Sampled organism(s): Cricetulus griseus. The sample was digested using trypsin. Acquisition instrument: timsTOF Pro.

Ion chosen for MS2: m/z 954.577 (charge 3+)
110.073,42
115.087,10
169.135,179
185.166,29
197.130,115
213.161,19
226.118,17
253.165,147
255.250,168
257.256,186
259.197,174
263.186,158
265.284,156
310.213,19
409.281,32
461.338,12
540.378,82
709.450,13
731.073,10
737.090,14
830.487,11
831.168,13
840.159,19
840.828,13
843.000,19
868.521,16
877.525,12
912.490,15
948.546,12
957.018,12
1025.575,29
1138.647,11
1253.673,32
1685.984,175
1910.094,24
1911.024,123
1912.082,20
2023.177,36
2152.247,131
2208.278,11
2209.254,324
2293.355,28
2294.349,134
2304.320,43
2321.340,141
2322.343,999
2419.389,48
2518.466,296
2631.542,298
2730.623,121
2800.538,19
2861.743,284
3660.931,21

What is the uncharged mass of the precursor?
It is 2860.709 Da, since (m/z − 1.00728) × 3 gives that value.

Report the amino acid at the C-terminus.
Leucine or isoleucine (L/I).

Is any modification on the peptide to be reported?
Yes. Modification entry: a TMTpro tag on the N-terminus and a TMTpro tag on K9.

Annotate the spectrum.
y5+ 540.378
b5+ 912.490
b6+ +L 1025.575
b7+ +L 1138.647
b8+ +D 1253.673
b9+ +K(tmtpro) 1685.984
b13+ 2152.247
b14+ +G 2209.254
b15+ +I 2322.343
b16+ +P 2419.389
b17+ +V 2518.466
b18+ +L 2631.542
b19+ +V 2730.623
y2-H2O+ 213.161
b15-H2O+ 2304.320
a15+ 2294.349
internal-PV-CO 169.135
internal-PV 197.130
internal-PQ 226.118
internal-IPV 310.213
internal-PVLV 409.281
H immonium 110.073

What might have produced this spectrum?
1) (tmtpro)-NELHNLLDK(tmtpro)PQLQGIPVLVL - confident, 99%

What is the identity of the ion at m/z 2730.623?
The ion b19+ gives the peak at m/z 2730.623; it corresponds to the first 19 residues (NELHNLLDKPQLQGIPVLV), charge 1+.